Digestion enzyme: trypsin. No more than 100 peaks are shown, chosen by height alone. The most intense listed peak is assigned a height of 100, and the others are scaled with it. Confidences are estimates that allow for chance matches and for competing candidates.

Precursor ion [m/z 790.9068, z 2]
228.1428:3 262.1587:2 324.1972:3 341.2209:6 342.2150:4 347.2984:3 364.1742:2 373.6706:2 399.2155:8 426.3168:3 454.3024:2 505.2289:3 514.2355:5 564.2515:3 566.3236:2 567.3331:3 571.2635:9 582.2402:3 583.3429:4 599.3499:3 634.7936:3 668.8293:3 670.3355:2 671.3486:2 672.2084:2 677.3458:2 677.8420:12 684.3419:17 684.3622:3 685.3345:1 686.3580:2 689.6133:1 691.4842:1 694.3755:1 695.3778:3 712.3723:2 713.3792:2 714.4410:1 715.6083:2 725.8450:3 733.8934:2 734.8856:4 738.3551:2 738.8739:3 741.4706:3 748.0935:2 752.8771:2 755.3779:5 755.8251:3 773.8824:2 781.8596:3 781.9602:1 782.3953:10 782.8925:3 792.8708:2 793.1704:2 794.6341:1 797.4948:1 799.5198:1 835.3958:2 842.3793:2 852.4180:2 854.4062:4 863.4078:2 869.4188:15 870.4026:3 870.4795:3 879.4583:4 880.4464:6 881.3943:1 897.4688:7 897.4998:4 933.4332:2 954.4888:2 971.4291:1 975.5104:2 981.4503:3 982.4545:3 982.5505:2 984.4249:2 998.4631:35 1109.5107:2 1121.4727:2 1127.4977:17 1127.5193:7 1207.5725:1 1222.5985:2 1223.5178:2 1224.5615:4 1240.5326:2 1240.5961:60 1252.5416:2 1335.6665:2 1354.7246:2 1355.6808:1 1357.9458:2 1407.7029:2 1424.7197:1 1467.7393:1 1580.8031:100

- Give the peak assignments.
    399.2155 y3
  514.2355 y4
  571.2635 y5
  684.3419 y6
  755.3779 y7
  869.4188 y8
  998.4631 y9
  1127.4977 y10
  564.2515 y10 2+
  1240.5961 y11
  677.3458 y12 2+
  733.8934 y13 2+
  341.2209 b3
  454.3024 b4
  583.3429 b5
  897.4688 b8
  738.3551 y7-NH3
  981.4503 y9-NH3
  1109.5107 y10-H2O
  1222.5985 y11-H2O
  1335.6665 y12-H2O
  668.8293 y12-NH3 2+
  324.1972 b3-NH3
  566.3236 b5-NH3
  694.3755 b6-H2O
  879.4583 b8-H2O
  880.4464 b8-NH3
  782.3953 parent-NH3 2+
  1580.8031 parent
  782.8925 parent-NH3 2+ iso1
  982.4545 y9-NH3 iso1

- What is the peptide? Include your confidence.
  NLILEENALGDHSR
Confidence: 99%
Other possibilities: none